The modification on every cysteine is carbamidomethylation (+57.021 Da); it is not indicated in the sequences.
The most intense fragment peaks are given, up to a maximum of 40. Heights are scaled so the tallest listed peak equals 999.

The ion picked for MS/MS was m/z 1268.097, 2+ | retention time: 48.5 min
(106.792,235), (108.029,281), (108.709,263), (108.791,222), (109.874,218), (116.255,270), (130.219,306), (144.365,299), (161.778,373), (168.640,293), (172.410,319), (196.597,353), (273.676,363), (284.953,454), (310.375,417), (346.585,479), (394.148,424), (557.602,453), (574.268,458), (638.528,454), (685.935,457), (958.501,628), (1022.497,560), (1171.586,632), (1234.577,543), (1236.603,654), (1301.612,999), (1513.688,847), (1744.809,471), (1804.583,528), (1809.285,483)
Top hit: KPGVWNLEDFDPDPFM[+15.9949]EQLNK (prob. 60%); or none of these (prob. 40%)
Peaks accounted for:
ion	m/z
y8-CH4SO	958.501
y8	1022.497
y10	1234.577
b11	1301.612
b13	1513.688

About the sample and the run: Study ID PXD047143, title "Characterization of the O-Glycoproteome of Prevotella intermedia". The sample is from Prevotella intermedia ATCC 25611 = DSM 20706. Sample conditions: strain: ATCC 25611. Proteins were proteolysed with trypsin. Source instrument: Orbitrap Fusion Lumos.